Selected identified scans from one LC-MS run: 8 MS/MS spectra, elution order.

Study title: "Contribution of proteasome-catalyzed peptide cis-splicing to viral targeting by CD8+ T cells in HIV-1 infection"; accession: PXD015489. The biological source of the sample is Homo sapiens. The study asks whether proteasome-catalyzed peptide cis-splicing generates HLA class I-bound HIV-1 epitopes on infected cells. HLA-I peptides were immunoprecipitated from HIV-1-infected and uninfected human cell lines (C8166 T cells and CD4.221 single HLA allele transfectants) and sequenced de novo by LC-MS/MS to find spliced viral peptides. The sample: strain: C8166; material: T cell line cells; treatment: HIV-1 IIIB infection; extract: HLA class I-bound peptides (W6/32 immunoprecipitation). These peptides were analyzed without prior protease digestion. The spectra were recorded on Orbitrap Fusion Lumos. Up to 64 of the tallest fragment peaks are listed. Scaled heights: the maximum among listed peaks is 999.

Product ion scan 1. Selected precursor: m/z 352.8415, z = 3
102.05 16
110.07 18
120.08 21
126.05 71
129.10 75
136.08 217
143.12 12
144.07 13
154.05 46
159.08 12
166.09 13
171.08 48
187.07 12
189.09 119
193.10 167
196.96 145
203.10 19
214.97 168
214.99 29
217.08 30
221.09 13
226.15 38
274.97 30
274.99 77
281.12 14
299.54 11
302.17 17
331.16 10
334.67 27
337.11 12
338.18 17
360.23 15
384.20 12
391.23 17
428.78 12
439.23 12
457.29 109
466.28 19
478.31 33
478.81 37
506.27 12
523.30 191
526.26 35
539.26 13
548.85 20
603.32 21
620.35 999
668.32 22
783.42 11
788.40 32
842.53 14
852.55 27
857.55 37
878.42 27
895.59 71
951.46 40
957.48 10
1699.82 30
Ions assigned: y2 +RY = 338.18, y3 +K = 466.28, y4 +G = 523.30, y5 +P = 620.35, y6 +Y = 783.42, b2 +SE = 217.08, y4-NH3 = 506.27, y5-NH3 = 603.32, y5-NH3++ = 302.17, y8-H2O = 951.46, a2 = 189.09, internal-EG-CO = 159.08, internal-EG = 187.07, internal-GY-CO = 193.10, internal-GY = 221.09, E immonium = 102.05, Y immonium = 136.08
Proposed sequence: SEGYPGKRY (0.99)

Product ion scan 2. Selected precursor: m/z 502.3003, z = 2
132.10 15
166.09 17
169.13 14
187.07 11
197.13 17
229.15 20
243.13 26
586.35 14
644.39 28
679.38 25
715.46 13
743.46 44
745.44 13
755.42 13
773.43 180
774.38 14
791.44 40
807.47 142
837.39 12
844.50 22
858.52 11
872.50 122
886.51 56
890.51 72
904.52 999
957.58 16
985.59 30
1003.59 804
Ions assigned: y1 +L = 132.10, y5 = 679.38, y6 +K = 807.47, y7 +P = 904.52, b2 +VP = 197.13, b6 = 743.46, b7 +E = 872.50, y2-H2O = 243.13, y7-H2O = 886.51, a2 = 169.13, a6 = 715.46, a7 = 844.50, prec = 1003.59, internal-PKRVY = 644.39, internal-PKRVYE = 773.43
Proposed sequence: VPKRVYEL (0.99)

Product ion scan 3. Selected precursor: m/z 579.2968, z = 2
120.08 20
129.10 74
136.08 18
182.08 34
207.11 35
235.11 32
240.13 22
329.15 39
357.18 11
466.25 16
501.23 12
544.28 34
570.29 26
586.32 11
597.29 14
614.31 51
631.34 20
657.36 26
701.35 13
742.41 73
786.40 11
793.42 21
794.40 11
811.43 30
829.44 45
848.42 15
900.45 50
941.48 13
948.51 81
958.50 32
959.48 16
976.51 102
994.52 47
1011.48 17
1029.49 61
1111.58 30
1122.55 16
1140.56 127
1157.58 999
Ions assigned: y1 +Y = 182.08, y2 +F = 329.15, y4 +KS = 544.28, y5 +L = 657.36, y6 +E = 786.40, y7 +N = 900.45, y8 +E = 1029.49, b4 = 501.23, b5 +L = 614.31, b6 +K = 742.41, b7 +S = 829.44, b8 +F = 976.51, y8-H2O = 1011.48, b2-H2O = 240.13, b5-NH3 = 597.29, b7-H2O = 811.43, b8-H2O = 958.50, b8-NH3 = 959.48, a5 = 586.32, a8 = 948.51, prec-H2O++ = 570.29, prec = 1157.58, internal-NEL = 357.18, F immonium = 120.08, Y immonium = 136.08
Proposed sequence: KENELKSFY (0.99)

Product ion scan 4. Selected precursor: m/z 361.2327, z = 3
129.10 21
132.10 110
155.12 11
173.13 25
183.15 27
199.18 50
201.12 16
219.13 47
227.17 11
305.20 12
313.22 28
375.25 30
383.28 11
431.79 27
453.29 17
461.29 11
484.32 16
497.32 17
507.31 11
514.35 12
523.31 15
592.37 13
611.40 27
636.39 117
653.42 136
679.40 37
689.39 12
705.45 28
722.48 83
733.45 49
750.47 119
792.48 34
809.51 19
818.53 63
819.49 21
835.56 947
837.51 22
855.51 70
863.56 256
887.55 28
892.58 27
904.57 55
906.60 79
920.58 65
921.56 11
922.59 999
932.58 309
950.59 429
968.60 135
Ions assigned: y1 +L = 132.10, y2 +S = 219.13, y7 = 855.51, y8 +L = 968.60, b2 +LL = 227.17, b3 +R = 383.28, b4 +N = 497.32, b5 +R = 653.42, b6 +P = 750.47, b7 +I = 863.56, b8 +S = 950.59, y2-H2O = 201.12, y7-H2O = 837.51, b5-NH3 = 636.39, b6-NH3 = 733.45, b8-H2O = 932.58, a2 = 199.18, a6 = 722.48, a7 = 835.56, a8 = 922.59
Proposed sequence: LLRNRPISL (0.99)

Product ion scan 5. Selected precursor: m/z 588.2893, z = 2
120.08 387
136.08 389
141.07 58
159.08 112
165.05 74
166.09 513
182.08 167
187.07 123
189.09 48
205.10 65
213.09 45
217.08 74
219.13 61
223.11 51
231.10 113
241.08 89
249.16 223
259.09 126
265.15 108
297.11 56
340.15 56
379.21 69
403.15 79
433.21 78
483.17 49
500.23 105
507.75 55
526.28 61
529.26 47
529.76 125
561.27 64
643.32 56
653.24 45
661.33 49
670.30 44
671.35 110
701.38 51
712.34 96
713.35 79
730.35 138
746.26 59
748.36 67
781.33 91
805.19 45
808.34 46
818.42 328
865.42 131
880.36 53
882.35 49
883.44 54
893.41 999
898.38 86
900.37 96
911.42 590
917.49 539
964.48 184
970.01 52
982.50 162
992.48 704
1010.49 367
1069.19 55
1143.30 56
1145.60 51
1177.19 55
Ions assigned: y1 +F = 166.09, y2 +V = 265.15, y5 +RSY = 671.35, y6 +F = 818.42, y7 +V = 917.49, b2 +EE = 259.09, b5 +VFR = 661.33, b6 +S = 748.36, b7 +Y = 911.42, b8 +V = 1010.49, b2-H2O = 241.08, b3-H2O = 340.15, b5-H2O = 643.32, b6-H2O = 730.35, b7-H2O = 893.41, b8-H2O = 992.48, a2 = 231.10, a8 = 982.50, F immonium = 120.08, Y immonium = 136.08
Proposed sequence: EEVFRSYVF (0.99)

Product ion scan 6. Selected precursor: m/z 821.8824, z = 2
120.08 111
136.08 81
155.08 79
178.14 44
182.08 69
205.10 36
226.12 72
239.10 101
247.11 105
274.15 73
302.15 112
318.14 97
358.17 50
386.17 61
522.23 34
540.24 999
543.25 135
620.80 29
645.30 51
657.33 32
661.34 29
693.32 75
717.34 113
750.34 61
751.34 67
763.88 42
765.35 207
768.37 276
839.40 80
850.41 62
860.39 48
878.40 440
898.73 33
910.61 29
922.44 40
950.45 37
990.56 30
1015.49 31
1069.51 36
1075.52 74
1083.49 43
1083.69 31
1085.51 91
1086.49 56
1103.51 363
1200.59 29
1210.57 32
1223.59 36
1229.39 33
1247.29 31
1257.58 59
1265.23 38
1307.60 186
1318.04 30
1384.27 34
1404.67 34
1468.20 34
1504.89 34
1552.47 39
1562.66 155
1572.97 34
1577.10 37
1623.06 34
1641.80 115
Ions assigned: y1 +Y = 182.08, y2 +G = 239.10, y3 +F = 386.17, y5 +PG = 540.24, y7 +PQ = 765.35, y12 = 1307.60, b6 = 693.32, b7 +G = 750.34, b8 +Q = 878.40, b10 +PQ = 1103.51, b12 +PG = 1257.58, b2-H2O = 247.11, b3-H2O = 318.14, b8-H2O = 860.39, b10-H2O = 1085.51, b10-NH3 = 1086.49, a8 = 850.41, a10 = 1075.52, internal-PG = 155.08, internal-GF = 205.10, internal-QP = 226.12, internal-PGF = 302.15, internal-PPY = 358.17, internal-PPYGQ = 543.25, F immonium = 120.08, Y immonium = 136.08
Proposed sequence: YTAPPYGQPQPGFGY (0.99)

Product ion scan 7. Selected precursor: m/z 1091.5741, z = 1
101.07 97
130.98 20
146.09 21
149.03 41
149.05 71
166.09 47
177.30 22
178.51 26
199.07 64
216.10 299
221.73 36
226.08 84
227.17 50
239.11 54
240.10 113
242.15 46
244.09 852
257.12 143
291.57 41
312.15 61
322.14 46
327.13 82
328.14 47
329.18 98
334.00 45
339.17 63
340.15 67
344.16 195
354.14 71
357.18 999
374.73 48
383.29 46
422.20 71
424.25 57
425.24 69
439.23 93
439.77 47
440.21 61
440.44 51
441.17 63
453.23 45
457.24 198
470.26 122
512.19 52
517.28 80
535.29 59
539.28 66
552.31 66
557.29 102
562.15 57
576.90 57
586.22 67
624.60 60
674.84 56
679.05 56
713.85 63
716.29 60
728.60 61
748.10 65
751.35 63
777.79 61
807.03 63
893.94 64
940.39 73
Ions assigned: y1 +F = 166.09, y4 +QQL = 535.29, b2 +NE = 244.09, b3 +I = 357.18, b4 +L = 470.26, b5 +S = 557.29, y4-H2O = 517.28, b4-NH3 = 453.23, b5-H2O = 539.28, a2 = 216.10, a3 = 329.18, internal-IL = 227.17, internal-QL = 242.15, internal-QQ = 257.12, internal-SQQ = 344.16, internal-LSQQ = 457.24, Q immonium = 101.07
Proposed sequence: NEILSQQLF (0.99)

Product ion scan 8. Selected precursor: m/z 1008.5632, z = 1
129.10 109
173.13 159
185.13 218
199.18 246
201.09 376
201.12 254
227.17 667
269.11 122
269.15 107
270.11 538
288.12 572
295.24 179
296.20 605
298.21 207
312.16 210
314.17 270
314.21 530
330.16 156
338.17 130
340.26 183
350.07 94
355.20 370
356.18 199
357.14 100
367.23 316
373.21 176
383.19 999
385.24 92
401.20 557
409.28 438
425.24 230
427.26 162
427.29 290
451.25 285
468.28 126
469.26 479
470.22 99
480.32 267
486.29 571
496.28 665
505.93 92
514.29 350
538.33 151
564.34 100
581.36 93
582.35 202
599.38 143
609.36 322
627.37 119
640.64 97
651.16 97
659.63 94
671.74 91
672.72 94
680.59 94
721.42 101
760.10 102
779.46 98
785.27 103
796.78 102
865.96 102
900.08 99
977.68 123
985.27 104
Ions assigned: y2 +SY = 269.11, b2 +AE = 201.09, b3 +S = 288.12, b4 +I = 401.20, b5 +L = 514.29, b6 +L = 627.37, b4-H2O = 383.19, b5-H2O = 496.28, b6-H2O = 609.36, a4 = 373.21, a5 = 486.29, a6 = 599.38, internal-SIL-H2O = 296.20, internal-ESI-H2O = 312.16, internal-SIL = 314.21, internal-ESI = 330.16, internal-ILL = 340.26, internal-SILL = 427.29
Proposed sequence: AESILLLSY (0.99)